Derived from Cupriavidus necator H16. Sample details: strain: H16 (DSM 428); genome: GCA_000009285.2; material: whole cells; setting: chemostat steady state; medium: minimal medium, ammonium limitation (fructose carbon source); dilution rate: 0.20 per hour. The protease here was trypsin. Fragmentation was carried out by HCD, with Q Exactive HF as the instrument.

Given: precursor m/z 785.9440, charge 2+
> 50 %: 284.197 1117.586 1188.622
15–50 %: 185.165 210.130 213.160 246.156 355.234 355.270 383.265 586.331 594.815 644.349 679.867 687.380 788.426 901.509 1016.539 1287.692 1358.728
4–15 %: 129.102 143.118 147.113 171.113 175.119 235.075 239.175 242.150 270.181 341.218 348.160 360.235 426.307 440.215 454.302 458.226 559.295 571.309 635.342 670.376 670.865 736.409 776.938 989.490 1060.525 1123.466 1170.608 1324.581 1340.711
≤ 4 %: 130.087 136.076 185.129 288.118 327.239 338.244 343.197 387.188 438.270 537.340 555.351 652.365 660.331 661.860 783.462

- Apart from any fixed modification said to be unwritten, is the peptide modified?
  Nope.

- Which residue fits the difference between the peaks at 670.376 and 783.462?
  That is a gap of 113.086, so it matches leucine or isoleucine (L/I) (residue mass 113.084).

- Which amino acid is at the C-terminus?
  Lysine [K].

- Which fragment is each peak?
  {"y1 +K": 147.113, "y3 +GR": 360.235, "y5 +PE": 586.331, "y6 +T": 687.380, "y7 +T": 788.426, "y8 +I": 901.509, "y9 +D": 1016.539, "y10 +T": 1117.586, "y10++": 559.295, "y11 +A": 1188.622, "y11++": 594.815, "y12 +V": 1287.692, "y12++": 644.349, "y13 +A": 1358.728, "y13++": 679.867, "y14++ +I": 736.409, "b2 +VI": 213.160, "b3 +A": 284.197, "b4 +V": 383.265, "b5 +A": 454.302, "b6 +T": 555.351, "b7 +D": 670.376, "b8 +I": 783.462, "y1-H2O": 129.102, "y1-NH3": 130.087, "y11-H2O": 1170.608, "y12-H2O++": 635.342, "y13-H2O": 1340.711, "y13-H2O++": 670.865, "b6-H2O": 537.340, "b7-H2O": 652.365, "a2": 185.165, "a4": 355.270, "a5": 426.307, "precursor-H2O++": 776.938, "internal-AV-CO": 143.118, "internal-AV": 171.113, "internal-IA": 185.129, "internal-AVA": 242.150, "internal-ATD": 288.118, "internal-AVAT": 343.197, "internal-IAVA": 355.234, "internal-VATD": 387.188}

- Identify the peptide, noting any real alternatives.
  VIAVATDITTPEGRK (prob. 99%)

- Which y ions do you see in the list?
  y1, y3, y5, y6, y7, y8, y9, y10, y11, y12, y13 and y14.

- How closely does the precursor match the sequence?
  Calculated m/z: 785.9436; error: +0.5 ppm.

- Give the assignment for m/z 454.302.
  m/z 454.302 is labelled b5, which refers to the first 5 residues (VIAVA), charge 1+.